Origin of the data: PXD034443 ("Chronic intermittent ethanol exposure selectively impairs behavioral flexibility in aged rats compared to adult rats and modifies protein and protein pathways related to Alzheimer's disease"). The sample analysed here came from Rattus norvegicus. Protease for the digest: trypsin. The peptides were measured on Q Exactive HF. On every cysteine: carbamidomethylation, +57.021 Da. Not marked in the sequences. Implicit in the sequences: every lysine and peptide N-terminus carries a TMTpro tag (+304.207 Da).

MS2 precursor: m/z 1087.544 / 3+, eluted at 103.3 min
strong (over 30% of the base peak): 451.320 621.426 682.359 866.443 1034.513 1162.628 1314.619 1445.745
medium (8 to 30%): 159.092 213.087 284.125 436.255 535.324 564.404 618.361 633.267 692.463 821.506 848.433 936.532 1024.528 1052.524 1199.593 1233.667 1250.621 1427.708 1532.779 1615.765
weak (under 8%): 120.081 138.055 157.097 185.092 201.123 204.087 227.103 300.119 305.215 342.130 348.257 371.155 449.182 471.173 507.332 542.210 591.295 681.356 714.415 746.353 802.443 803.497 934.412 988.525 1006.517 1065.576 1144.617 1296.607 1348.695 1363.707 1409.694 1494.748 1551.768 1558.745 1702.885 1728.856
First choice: MVM[Oxidation]PSWFDLMGLSPDAPEDEAGIK - 99%
Mods: oxidation on M3
Intensity explained: 96%
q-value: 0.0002
Protein: Acyl-protein thioesterase 2 (Lypla2, Q9QYL8)
Position in protein: 70-93
Organism: Rattus norvegicus
Neutral mass: 3259.610 Da
Annotation: 451.32: y1 | 564.40: y2 | 621.43: y3 | 692.46: y4 | 821.51: y5 | 936.53: y6 | 1065.58: y7 | 1162.63: y8 | 1233.67: y9 | 1348.70: y10 | 1445.75: y11 | 1532.78: y12 | 1702.89: y14 | 436.26: b1 | 535.32: b2 | 682.36: b3 | 866.44: b5 | 1052.52: b6 | 1199.59: b7 | 1314.62: b8 | 1427.71: b9 | 1558.75: b10 | 1615.77: b11 | 1728.86: b12 | 803.50: y5-H2O | 1144.62: y8-H2O | 618.36: b3-CH4SO | 802.44: b5-CH4SO | 848.43: b5-H2O | 988.53: b6-CH4SO | 1034.51: b6-H2O | 1250.62: b8-CH4SO | 1296.61: b8-H2O | 1363.71: b9-CH4SO | 1409.69: b9-H2O | 1494.75: b10-CH4SO | 1551.77: b11-CH4SO | 507.33: a2 | 1024.53: a6 | 157.10: PS-CO internal | 185.09: PS internal | 201.12: LS internal | 213.09: PD internal | 227.10: PE internal | 284.13: PDA internal | 300.12: SPD internal | 342.13: PED internal | 371.16: SPDA internal | 449.18: WFD internal | 471.17: PEDE internal | 542.21: PEDEA internal | 633.27: PSWFD internal | 746.35: PSWFDL internal | 120.08: F immonium | 159.09: W immonium | 305.22: cleaved tag